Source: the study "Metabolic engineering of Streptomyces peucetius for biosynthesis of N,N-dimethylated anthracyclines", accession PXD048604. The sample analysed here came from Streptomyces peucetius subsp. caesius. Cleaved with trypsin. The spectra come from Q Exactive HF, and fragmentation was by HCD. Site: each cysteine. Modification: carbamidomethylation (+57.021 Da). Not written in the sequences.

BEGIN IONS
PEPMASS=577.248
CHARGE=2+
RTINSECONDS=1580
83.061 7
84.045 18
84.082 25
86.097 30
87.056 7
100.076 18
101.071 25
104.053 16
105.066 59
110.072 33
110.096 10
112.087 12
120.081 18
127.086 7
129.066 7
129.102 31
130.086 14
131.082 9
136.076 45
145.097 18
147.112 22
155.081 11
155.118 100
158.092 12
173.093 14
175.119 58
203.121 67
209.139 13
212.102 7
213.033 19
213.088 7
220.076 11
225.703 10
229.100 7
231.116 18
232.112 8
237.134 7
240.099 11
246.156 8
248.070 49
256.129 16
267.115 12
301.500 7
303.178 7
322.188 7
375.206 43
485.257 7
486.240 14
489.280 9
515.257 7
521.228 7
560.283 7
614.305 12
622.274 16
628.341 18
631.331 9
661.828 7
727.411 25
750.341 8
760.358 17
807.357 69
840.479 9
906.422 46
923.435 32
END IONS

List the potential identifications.
SCVGQTWCR
Assignment confidence: 0.99

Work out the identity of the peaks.
y6: 807.357
y1: 175.119
b2: 248.070
y7: 906.422
imm(Q): 101.071
imm(Q-NH3): 84.045
y4: 622.274
y1-NH3: 158.092
imm(R-NH3): 112.087
a2: 220.076
y5: 750.341
y3: 521.228

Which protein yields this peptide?
assimilatory sulfite reductase (ferredoxin) (nirB, A0ABY6IL03), residues 652 to 660.

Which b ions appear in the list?
b2.

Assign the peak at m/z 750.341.
The identity of the m/z 750.341 peak is y5: the last 5 residues (QTWCR), charge 1+.